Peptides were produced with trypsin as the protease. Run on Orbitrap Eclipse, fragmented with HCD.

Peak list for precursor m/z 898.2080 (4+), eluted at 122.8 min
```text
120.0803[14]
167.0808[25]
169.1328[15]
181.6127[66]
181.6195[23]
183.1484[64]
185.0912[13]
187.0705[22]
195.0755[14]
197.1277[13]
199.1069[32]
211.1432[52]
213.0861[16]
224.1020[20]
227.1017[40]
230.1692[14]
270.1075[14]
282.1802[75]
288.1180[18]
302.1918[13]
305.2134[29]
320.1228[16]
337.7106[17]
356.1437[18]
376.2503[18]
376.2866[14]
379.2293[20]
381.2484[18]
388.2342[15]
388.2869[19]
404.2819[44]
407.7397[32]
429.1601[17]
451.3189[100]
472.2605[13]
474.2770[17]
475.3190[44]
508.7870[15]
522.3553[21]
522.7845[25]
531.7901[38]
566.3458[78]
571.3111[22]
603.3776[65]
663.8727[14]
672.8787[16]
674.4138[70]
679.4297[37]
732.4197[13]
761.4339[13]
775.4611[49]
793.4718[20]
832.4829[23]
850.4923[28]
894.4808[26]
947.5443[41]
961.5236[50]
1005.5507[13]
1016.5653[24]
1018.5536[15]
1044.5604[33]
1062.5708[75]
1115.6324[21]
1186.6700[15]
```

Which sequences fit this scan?
1. (tmtpro)-VAQATGETPIAVMGEFGDLNAVS(ph)PGNLDK(tmtpro) | 99%

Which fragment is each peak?
* 120.0803 = immonium F
* 183.1484 = internal-PI-CO
* 187.0705 = internal-GE
* 199.1069 = internal-TP
* 211.1432 = internal-PI
* 270.1075 = internal-TGE-H2O
* 282.1802 = internal-PIA
* 288.1180 = internal-TGE
* 305.2134 = cleaved tag
* 320.1228 = internal-FGD
* 376.2866 = a1+
* 381.2484 = internal-PIAV
* 388.2342 = y4-H2O++
* 404.2819 = b1+
* 451.3189 = y1+
* 474.2770 = y6++
* 475.3190 = b2+
* 508.7870 = y7-H3PO4++
* 566.3458 = y2+
* 603.3776 = b3+
* 674.4138 = b4+
* 679.4297 = y3+
* 775.4611 = b5+
* 793.4718 = y4+
* 832.4829 = b6+
* 850.4923 = y5+
* 947.5443 = y6+
* 961.5236 = b7+
* 1016.5653 = y7-H3PO4+
* 1044.5604 = b8-H2O+
* 1062.5708 = b8+
* 1115.6324 = y8-H3PO4+
* 1186.6700 = y9-H3PO4+

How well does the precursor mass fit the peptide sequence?
With a calculated m/z of 898.2081, the error comes to -0.1 ppm.

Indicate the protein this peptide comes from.
Transcription factor RFX3 (RFX3, P48380), residues 642 to 670.

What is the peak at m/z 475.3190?
m/z 475.3190 is assigned as b2+, that is, the first 2 residues (VA), charge 1+.